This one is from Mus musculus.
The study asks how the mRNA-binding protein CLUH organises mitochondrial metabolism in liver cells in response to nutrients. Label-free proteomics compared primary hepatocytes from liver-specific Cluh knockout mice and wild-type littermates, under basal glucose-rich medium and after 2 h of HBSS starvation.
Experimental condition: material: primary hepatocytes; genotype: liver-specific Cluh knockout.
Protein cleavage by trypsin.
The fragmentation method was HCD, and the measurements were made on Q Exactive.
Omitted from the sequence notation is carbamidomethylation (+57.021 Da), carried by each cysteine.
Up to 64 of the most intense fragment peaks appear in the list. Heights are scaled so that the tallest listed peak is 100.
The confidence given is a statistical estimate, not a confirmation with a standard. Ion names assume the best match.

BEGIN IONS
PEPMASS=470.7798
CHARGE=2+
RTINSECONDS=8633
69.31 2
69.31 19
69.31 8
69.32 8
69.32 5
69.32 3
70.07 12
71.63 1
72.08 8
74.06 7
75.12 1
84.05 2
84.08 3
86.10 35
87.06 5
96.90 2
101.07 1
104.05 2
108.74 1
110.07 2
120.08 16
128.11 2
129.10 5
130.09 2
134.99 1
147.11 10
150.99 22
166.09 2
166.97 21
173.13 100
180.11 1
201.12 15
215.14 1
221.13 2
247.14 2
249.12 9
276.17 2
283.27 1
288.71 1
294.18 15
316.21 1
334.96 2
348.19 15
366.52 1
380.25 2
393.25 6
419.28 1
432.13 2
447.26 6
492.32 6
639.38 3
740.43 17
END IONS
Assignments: 72.08 (immonium V); 74.06 (immonium T); 84.08 (immonium K-NH3); 86.10 (immonium L/I); 120.08 (immonium F); 129.10 (y1-H2O+); 130.09 (y1-NH3+); 147.11 (y1+); 173.13 (a2+); 201.12 (b2+); 215.14 (IT internal); 221.13 (TF-CO internal); 247.14 (FV internal); 249.12 (TF internal); 276.17 (y2-H2O+); 294.18 (y2+); 348.19 (TFV internal); 393.25 (y3+); 447.26 (TFVV internal); 492.32 (y4+); 639.38 (y5+); 740.43 (y6+)
Sequence: SITFVVFK
ID confidence: near certain, 99%
PTMs: none
Molecular formula: C47H73N9O11
Error: +2.2 ppm
Bond coverage: 6 of 7
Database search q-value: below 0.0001
Protein: Carnitine O-palmitoyltransferase 1, liver isoform (Cpt1a, P97742)
Location: 456-463
Neutral mass: 939.545 Da
Stretches of unproven order: S1-I2